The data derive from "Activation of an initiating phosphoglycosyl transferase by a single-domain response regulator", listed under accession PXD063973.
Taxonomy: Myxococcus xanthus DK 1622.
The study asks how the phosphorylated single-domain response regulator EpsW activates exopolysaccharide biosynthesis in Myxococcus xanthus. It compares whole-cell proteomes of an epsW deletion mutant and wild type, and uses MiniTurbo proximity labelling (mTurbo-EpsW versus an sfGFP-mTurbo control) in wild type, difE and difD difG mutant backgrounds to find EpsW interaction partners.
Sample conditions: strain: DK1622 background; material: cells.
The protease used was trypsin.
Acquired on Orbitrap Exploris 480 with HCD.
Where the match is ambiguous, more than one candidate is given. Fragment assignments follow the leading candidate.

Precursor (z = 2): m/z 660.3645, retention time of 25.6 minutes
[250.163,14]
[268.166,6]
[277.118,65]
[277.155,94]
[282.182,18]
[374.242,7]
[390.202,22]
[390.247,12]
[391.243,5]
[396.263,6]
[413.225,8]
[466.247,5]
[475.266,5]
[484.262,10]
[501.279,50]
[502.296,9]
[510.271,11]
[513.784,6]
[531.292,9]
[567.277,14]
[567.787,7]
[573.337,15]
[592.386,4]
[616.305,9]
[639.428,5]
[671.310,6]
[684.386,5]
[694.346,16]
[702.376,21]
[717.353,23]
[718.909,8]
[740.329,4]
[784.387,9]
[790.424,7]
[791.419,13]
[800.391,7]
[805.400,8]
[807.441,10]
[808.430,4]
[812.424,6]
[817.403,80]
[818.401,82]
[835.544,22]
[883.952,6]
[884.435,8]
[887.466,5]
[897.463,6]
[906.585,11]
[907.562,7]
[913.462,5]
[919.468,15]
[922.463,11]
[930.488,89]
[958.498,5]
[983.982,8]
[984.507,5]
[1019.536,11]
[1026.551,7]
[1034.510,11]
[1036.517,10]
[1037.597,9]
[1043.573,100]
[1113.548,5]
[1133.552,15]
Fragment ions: y3 +NIK 374.24; y4 +Q 502.30; y5 +A 573.34; y6 +E 702.38; y7 +D 817.40; y8 +L 930.49; y9 +I 1043.57; b2 +YI 277.16; y7-NH3 800.39; y8-NH3 913.46; y9-NH3 1026.55; y9-NH3++ 513.78; y7 M+1 818.40
Putative peptide: YIILDEAQNIK, very high
PTMs: none | Bonds covered: 7 of 10 | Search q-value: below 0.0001 | Observed mass: 1318.714 Da | Order not fixed by the main ion series: Y1-I2, N9-K11
Likely co-fragmented peptide: WPNDLYLQDR (2+, m/z 660.32): y4 531.29; y6 807.44; y7 922.46; y9 1133.55